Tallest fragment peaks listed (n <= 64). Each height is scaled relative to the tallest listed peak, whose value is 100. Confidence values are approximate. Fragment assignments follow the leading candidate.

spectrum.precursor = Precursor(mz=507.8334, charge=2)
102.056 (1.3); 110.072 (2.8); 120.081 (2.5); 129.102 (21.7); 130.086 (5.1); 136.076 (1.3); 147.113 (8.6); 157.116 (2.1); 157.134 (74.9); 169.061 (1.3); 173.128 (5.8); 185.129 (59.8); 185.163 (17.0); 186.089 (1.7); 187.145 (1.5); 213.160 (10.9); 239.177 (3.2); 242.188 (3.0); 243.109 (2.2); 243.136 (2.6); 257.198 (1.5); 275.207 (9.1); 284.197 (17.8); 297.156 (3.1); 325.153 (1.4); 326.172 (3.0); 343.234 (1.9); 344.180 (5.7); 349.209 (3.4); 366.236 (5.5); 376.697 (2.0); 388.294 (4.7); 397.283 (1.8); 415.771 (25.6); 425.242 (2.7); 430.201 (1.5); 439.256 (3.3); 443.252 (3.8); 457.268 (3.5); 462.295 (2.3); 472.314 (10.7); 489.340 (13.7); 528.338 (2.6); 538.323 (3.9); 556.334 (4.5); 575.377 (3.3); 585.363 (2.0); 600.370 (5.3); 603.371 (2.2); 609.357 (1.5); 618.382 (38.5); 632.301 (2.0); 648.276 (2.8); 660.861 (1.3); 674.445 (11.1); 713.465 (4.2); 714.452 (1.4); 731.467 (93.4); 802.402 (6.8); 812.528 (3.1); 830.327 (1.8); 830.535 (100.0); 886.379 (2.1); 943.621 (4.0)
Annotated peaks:
147.113 y1
275.207 y2
388.294 y3
489.340 y4
618.382 y5
731.467 y6
366.236 y6²⁺
830.535 y7
415.771 y7²⁺
943.621 y8
472.314 y8²⁺
185.129 b2
284.197 b3
397.283 b4
129.102 y1-H2O
130.086 y1-NH3
257.198 y2-H2O
600.370 y5-H2O
812.528 y7-H2O
609.357 b6-H2O
157.134 a2
185.163 int. LV-CO
213.160 int. LV
242.188 int. LK
243.136 int. LE
326.172 int. LET-H2O
343.234 int. TLK
344.180 int. LET
443.252 int. VLET
457.268 int. LETL
102.056 immonium E
Top candidate: ALVLETLKK
Chance of being right: 99%
Precursor error: +3.7 ppm
Cleavages seen: 8 of 8
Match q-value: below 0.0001
Protein match: Outer membrane protein (Celly_0228, F0RH25)
Protein positions: 134-142
Protein's organism: Cellulophaga lytica
Precursor neutral mass: 1013.652 Da

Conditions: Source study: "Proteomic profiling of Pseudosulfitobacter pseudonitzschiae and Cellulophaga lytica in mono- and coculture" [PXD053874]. Species listed for the study: Cellulophaga lytica and Pseudosulfitobacter pseudonitzschiae. Experimental condition: material: cells from agar colonies; medium: RMAR agar (1.2% agar). Proteins were cut into peptides with trypsin. Acquisition details: instrument Orbitrap Exploris 480, fragmentation HCD.